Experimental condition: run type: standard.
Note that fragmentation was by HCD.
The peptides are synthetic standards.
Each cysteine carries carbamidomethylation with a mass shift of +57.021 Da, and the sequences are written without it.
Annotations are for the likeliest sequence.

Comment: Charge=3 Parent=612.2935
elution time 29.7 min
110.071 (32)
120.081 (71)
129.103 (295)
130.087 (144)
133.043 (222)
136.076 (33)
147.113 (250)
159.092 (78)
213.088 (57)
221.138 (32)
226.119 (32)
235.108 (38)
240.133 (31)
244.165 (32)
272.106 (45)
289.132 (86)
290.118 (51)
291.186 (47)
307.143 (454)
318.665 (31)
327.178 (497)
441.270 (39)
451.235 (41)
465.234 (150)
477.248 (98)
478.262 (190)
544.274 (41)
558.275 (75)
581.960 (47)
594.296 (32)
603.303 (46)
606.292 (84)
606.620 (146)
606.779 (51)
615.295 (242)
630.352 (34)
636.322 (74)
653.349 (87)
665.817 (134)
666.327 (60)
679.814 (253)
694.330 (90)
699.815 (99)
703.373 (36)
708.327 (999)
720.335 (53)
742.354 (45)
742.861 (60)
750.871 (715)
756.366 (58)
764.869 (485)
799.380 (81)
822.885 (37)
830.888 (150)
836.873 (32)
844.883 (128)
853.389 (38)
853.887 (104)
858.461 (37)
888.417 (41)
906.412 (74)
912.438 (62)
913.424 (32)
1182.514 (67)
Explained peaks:
147.113  y1 +K
307.143  y2 +C
477.248  y4 +GL
606.292  y5 +E
720.335  y6 +N
906.412  y7 +W
441.270  b3 +RQR
221.138  b3++
653.349  b5 +PD
327.178  b5++
465.234  b7++ +FE
558.275  b8++ +W
615.295  b9++ +N
679.814  b10++ +E
708.327  b11++ +G
764.869  b12++ +L
844.883  b13++ +C
129.103  y1-H2O
130.087  y1-NH3
289.132  y2-H2O
290.118  y2-NH3
830.888  y13-H2O++
636.322  b5-NH3
318.665  b5-NH3++
912.438  b7-NH3
606.779  b9-NH3++
699.815  b11-NH3++
606.620  precursor-NH3+++
213.088  internal PD
120.081  imm F
133.043  imm C(cam)
159.092  imm W
Top candidate: RQRPDFEWNEGLCK
Chance of being right: 99%
PTMs: only the fixed ones | Molecular formula: C79H119N25O24S | Theoretical neutral mass: 1833.8581 Da | Precursor error: +0.3 ppm | Matched intensity: 70% | Observed mass: 1833.859 Da